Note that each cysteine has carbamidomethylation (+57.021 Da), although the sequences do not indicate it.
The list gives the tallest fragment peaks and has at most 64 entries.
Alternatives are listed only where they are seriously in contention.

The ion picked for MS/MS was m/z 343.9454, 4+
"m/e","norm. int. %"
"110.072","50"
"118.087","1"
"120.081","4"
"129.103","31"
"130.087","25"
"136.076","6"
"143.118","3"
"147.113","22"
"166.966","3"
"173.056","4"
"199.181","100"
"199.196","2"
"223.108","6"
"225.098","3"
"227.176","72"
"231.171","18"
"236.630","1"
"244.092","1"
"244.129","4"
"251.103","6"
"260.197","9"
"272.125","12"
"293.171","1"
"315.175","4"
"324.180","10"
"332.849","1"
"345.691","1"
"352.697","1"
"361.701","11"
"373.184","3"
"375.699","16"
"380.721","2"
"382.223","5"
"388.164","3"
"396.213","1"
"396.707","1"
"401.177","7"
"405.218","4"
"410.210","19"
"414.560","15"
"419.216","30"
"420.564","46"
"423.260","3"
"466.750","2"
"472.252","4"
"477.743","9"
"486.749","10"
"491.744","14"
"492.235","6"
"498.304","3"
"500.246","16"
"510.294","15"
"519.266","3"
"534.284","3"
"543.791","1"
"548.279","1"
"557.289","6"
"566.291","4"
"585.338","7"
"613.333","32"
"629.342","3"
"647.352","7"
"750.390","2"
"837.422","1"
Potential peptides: {"IDREVLHSYLK": "secure"}
Modified residues: none
Molecular formula: C62H101N17O18
Matched intensity: 44%
Cleavages seen: 8 of 10
Protein match: Mitochondrial-processing peptidase subunit alpha (Pmpca, Q9DC61)
Position in protein: 232-242
Taxon: Mus musculus
Measured neutral mass: 1371.752 Da
Identified fragments: 110.072 is imm(H) | 129.103 is y_1-H2O | 130.087 is y_1-NH3 | 136.076 is imm(Y) | 147.113 is y_1 | 260.197 is y_2 | 315.175 is y_5-H2O^2 | 324.180 is y_5^2 | 380.721 is y_6^2 | 382.223 is y_9^3 | 388.164 is int. HSY | 401.177 is int. DRE | 420.564 is y_10^3 | 423.260 is y_3 | 466.750 is b_8-H2O^2 | 498.304 is int. REVL | 500.246 is int. DREV | 510.294 is y_4 | 548.279 is b_9-H2O^2 | 557.289 is b_9^2 | 585.338 is a_5 | 613.333 is b_5 | 629.342 is y_5-H2O | 647.352 is y_5

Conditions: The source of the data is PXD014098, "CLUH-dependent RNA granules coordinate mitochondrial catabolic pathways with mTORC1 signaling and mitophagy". Species: Mus musculus. The study asks how the mRNA-binding protein CLUH organises mitochondrial metabolism in liver cells in response to nutrients. Label-free proteomics compared primary hepatocytes from liver-specific Cluh knockout mice and wild-type littermates, under basal glucose-rich medium and after 2 h of HBSS starvation. Digestion enzyme: trypsin. The mass spectrometer used was Q Exactive, with HCD as the fragmentation method.